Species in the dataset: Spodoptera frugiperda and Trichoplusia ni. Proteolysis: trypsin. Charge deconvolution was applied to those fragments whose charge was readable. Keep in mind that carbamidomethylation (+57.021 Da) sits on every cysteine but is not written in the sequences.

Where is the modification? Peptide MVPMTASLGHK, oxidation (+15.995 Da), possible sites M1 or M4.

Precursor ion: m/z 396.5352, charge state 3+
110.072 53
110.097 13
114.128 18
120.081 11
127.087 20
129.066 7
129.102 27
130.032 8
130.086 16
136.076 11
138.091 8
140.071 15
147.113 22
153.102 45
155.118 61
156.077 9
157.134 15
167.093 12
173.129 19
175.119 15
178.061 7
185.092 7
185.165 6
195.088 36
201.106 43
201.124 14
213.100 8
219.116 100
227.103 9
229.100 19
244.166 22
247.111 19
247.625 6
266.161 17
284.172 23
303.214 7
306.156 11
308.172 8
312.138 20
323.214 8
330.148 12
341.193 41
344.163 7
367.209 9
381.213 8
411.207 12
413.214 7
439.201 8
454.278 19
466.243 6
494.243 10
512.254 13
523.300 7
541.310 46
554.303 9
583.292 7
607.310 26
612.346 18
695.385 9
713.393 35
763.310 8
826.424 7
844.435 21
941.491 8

The modification is placed on M1, which gives M[+15.9949]VPMTASLGHK. b2 at 247.111, y8 at 844.435 and y9 at 941.491 will fit M1 but will not fit M4.

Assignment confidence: 99%
Fragment annotation: 147.113 [y1], 284.172 [y2], 341.193 [y3], 454.278 [y4], 541.310 [y5], 612.346 [y6], 713.393 [y7], 844.435 [y8], 941.491 [y9], 247.111 [b2], 344.163 [b3], 129.102 [y1-H2O], 130.086 [y1-NH3], 266.161 [y2-H2O], 523.300 [y5-H2O], 695.385 [y7-H2O], 826.424 [y8-H2O], 229.100 [b2-H2O], 411.207 [b4-CH4SO], 512.254 [b5-CH4SO], 583.292 [b6-CH4SO], 219.116 [a2], 167.093 [int. GH-CO], 173.129 [int. SL-CO], 195.088 [int. GH], 201.124 [int. SL], 308.172 [int. LGH], 312.138 [int. PMT-H2O], 330.148 [int. PMT], 110.072 [Imm-H]